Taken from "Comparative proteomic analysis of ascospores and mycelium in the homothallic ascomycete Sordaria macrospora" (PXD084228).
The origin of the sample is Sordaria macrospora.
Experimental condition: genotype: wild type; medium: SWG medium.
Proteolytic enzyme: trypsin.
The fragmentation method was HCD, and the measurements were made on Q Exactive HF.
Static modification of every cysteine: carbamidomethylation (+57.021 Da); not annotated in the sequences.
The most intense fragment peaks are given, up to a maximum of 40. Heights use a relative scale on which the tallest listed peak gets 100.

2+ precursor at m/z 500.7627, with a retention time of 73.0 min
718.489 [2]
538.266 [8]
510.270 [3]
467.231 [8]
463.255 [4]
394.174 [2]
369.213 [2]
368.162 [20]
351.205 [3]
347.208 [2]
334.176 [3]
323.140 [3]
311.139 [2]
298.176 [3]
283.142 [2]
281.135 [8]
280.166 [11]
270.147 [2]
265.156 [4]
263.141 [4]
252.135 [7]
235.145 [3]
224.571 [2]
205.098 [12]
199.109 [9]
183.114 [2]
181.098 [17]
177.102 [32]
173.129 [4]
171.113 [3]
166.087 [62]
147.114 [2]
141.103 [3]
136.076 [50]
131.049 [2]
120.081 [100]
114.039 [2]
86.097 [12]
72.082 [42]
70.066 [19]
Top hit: GFYVAPTVF [99%]
Mods: none
Monoisotopic mass: 999.5066 Da
Share of listed intensity explained: 90%
Bonds covered: 6 of 8
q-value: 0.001
Source protein: aldehyde dehydrogenase (NAD(+)) (SMACR_06449, A0A8S8ZH80)
Species: Sordaria macrospora
What each peak is:
- 70.066: Imm-P
- 72.082: Imm-V
- 120.081: Imm-F
- 136.076: Imm-Y
- 166.087: y1
- 171.113: internal-VA
- 177.102: a2
- 181.098: internal-PT-H2O
- 199.109: internal-PT
- 205.098: b2
- 235.145: internal-YV-CO
- 252.135: internal-APT-H2O
- 263.141: internal-YV
- 265.156: y2
- 270.147: internal-APT
- 280.166: internal-PTV-H2O
- 283.142: internal-FY-CO
- 298.176: internal-PTV
- 311.139: internal-FY
- 334.176: internal-YVA
- 368.162: b3
- 369.213: internal-VAPT
- 463.255: y4
- 467.231: b4
- 510.270: a5
- 538.266: b5